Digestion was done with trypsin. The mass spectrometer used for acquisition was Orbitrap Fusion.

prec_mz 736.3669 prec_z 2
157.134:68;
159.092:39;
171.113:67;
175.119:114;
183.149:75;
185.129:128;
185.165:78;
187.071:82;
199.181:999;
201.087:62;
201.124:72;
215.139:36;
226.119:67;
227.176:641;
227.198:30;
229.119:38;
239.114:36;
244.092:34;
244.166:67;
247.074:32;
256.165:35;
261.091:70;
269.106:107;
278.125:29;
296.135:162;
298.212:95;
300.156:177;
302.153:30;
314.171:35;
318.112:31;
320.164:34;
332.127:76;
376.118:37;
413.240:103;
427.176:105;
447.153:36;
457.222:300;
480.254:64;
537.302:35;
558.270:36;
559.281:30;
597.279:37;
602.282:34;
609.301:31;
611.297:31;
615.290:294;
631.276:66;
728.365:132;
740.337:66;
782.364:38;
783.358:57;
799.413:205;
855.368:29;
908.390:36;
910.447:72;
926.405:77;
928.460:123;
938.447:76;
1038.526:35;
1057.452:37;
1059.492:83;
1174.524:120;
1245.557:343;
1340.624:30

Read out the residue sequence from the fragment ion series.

Given a precursor m/z of 736.3669 and a charge of 2+, the neutral mass equals 1470.719 Da.

Beginning at water plus a proton (19.018), read the y ions from the C-terminus:
y 320.164: +301.146 = a stretch that the mass alone does not identify
y 457.222: +137.058 = H
y 558.270: +101.048 = T
y 615.290: +57.020 = G
y 799.413: +184.123 = possibly A + L/I (order not shown)
y 928.460: +129.047 = E
y 1059.492: +131.032 = M
y 1174.524: +115.032 = D
y 1245.557: +71.033 = A
From: last y ion; to: whole peptide (MH+); difference: 226.17 = a mass that would fit L/I + L/I

b series, N-terminal end first, starting from the mass of a proton (1.007):
b2 227.176: +226.169 = a mass that would fit L/I + L/I
b3 298.212: +71.036 = A
b4 413.240: +115.028 = D
b 1340.624: +927.384 = a stretch that the mass alone does not identify
Subtract the last b ion from the whole peptide (MH+, less water): 113.09 = L/I

b 1340.624 plus y 320.164 differs from the neutral mass plus two protons by 188.05 = possibly G + M (order not shown)

Sequence with mass gaps: <gap 226.169>ADME<gap 184.123>GTH<gap 188.05>L. Read L as L or I.

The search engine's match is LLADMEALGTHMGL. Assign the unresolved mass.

226.169 = LL (calculated 226.168)
184.123 = AL (calculated 184.121)
188.05 = MG (calculated 188.062)
Its calculated mass is 1470.721 Da, and the precursor gives 1470.719.

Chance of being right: 0.99
Assigned peaks:
- 320.16: y3 +MGL
- 457.22: y4 +H
- 558.27: y5 +T
- 615.29: y6 +G
- 799.41: y8 +AL
- 928.46: y9 +E
- 1059.49: y10 +M
- 1174.52: y11 +D
- 1245.56: y12 +A
- 227.18: b2 +LL
- 298.21: b3 +A
- 413.24: b4 +D
- 1340.62: b13
- 171.11: y2-H2O
- 302.15: y3-H2O
- 597.28: y6-H2O
- 910.45: y9-H2O
- 199.18: a2
- 157.13: int LA-CO
- 185.13: int LA
- 187.07: int AD
- 201.09: int EA
- 239.11: int TH
- 247.07: int DM
- 261.09: int ME
- 269.11: int HM
- 278.13: int GTH-H2O
- 296.14: int GTH
- 300.16: int LAD
- 314.17: int EAL
- 318.11: int ADM
- 332.13: int MEA
- 376.12: int DME
- 427.18: int GTHM
- 447.15: int ADME